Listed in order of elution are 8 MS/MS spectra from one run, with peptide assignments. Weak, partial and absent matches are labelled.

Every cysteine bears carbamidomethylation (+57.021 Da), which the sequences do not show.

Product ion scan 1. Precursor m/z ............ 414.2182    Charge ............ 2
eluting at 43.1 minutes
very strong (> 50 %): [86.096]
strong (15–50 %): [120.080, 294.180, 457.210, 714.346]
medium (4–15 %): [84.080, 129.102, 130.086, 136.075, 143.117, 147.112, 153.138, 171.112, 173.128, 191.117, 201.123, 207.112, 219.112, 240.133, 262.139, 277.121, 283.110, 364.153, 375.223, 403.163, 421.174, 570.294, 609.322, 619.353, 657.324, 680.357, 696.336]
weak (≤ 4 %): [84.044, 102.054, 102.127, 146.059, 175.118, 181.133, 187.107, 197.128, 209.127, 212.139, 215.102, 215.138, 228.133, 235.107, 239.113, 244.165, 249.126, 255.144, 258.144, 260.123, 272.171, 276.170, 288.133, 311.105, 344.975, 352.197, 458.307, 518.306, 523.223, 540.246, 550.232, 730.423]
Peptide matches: no peptide assigned
Observed mass: 826.422 Da

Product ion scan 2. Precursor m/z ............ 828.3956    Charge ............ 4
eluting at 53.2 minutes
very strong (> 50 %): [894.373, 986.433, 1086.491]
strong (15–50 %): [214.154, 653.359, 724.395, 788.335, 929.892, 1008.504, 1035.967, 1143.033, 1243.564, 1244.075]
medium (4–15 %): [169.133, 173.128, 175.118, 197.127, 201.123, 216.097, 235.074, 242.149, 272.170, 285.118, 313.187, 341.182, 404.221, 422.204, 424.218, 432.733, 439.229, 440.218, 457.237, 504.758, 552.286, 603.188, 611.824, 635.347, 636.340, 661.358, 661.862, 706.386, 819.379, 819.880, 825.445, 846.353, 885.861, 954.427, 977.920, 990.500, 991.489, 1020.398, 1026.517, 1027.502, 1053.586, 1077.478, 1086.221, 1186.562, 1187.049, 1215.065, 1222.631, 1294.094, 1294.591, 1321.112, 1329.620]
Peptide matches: no reliable match
Observed mass: 3309.553 Da

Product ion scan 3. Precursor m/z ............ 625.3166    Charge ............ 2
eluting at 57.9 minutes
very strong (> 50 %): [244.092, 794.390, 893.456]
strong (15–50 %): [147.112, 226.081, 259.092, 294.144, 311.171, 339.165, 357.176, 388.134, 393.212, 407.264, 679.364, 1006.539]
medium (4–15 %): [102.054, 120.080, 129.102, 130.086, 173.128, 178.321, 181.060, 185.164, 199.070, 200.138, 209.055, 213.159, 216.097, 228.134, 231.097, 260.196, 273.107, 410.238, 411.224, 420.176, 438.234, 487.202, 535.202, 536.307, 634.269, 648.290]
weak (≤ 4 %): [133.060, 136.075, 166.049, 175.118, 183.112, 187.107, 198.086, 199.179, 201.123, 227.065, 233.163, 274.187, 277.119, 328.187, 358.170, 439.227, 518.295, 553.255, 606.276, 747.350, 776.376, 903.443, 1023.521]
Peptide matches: unknown
Observed mass: 1248.619 Da

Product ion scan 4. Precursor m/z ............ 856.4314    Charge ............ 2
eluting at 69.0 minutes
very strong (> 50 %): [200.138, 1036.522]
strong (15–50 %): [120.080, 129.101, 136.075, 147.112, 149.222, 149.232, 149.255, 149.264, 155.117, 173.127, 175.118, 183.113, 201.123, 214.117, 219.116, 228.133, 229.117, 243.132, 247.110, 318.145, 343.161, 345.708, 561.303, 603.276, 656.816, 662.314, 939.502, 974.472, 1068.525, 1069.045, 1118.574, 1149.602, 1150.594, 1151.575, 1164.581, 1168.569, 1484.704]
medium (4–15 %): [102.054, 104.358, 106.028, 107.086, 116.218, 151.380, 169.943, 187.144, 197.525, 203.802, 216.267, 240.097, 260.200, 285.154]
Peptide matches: unassigned
Observed mass: 1710.848 Da

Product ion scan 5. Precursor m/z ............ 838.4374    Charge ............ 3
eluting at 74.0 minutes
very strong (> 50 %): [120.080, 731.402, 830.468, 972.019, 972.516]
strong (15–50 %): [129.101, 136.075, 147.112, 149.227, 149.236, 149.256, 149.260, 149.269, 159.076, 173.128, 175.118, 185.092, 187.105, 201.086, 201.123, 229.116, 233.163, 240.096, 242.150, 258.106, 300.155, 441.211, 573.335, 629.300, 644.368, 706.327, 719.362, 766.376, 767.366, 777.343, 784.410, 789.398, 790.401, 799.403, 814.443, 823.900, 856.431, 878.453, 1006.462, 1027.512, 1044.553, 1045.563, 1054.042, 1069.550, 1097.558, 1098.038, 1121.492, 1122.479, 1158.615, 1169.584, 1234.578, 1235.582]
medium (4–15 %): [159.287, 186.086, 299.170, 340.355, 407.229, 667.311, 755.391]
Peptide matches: no confident match
Observed mass: 2512.290 Da

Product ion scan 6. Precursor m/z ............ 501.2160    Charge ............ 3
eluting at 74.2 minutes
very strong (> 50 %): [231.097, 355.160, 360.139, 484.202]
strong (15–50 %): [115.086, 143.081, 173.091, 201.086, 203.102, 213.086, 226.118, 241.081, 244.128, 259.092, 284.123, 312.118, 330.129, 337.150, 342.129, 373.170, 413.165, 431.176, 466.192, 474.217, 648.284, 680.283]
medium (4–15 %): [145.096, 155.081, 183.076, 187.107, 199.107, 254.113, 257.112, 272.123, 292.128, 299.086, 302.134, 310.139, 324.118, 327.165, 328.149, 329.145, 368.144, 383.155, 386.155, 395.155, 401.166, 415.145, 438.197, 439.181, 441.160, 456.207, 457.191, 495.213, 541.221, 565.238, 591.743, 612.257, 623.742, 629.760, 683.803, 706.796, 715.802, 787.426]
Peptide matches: none found
Observed mass: 1500.626 Da

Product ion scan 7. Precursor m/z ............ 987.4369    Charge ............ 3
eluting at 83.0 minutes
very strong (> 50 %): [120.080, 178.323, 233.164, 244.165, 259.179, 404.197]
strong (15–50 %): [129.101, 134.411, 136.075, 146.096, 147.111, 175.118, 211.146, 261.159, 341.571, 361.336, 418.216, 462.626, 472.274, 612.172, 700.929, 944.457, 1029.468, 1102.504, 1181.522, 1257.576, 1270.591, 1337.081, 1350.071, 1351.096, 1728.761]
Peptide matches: no peptide assigned
Observed mass: 2959.289 Da

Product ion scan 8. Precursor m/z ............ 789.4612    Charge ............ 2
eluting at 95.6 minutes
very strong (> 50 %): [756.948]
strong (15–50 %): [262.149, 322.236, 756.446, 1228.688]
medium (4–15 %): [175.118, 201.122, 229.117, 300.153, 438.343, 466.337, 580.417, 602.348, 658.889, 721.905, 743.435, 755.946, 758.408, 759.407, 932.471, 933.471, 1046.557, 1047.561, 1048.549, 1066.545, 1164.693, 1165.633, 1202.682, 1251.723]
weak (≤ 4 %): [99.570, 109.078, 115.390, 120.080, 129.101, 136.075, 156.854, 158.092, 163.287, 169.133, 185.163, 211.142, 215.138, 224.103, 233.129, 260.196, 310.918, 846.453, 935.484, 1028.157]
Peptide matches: no confident match
Observed mass: 1576.908 Da

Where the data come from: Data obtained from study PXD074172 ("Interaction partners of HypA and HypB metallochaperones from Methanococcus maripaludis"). Species: Methanococcus maripaludis. enzyme=trypsin. Spectra were acquired on Orbitrap Fusion Lumos.